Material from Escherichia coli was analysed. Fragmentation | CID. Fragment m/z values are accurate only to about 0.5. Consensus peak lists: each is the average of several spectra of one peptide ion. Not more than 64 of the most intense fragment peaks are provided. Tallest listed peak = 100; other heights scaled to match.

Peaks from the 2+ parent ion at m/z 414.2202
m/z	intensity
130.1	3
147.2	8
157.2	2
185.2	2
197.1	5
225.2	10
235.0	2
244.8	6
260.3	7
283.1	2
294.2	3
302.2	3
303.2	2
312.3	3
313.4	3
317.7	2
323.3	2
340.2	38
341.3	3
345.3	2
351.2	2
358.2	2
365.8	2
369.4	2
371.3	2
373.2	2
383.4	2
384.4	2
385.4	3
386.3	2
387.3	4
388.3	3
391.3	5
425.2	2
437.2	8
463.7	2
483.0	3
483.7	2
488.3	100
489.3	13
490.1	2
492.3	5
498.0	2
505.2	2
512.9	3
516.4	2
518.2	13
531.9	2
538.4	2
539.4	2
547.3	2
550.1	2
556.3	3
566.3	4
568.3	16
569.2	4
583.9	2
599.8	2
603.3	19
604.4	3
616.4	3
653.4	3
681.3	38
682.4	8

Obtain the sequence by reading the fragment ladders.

The neutral mass of the precursor (m/z 414.2202, 2+) is 826.426 Da.

y ions in order from the C-terminus, measured from water plus a proton (19.018):
y1 147.2: +128.2 = K/Q
y2 260.3: +113.1 = L/I
y3 391.3: +131.0 = M
y4 488.3: +97.0 = P
y5 603.3: +115.0 = D
MH+ - last y ion: 224.1 = perhaps H + S (order unknown)

b series | from N-terminus | start H+ (1.007):
b2 225.2: +224.2 = perhaps H + S (order unknown)
b3 340.2: +115.0 = D
b4 437.2: +97.0 = P
b5 568.3: +131.1 = M
b6 681.3: +113.0 = L/I
How far from the last b ion to MH+ minus water? 128.1 = K/Q

These steps get as far as [gap 224.2]DPML(K/Q), leaving the gaps open. L = Leu or Ile.

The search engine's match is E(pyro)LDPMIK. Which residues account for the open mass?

E(pyro)L accounts for the 224.2 gap (calc. 224.116).
Calculated mass 826.426 Da; observed 826.426 Da.

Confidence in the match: 99%
Peaks accounted for: y1 at 147.2, y2 at 260.3, y3 at 391.3, y4 at 488.3, y5 at 603.3, b2 at 225.2, b3 at 340.2, b4 at 437.2, b5 at 568.3, b6 at 681.3, y1-NH3 at 130.1, a2 at 197.1, a3 at 312.3, a6 at 653.4, y4+i at 489.3, b5+i at 569.2, y5+i at 604.4, b6+i at 682.4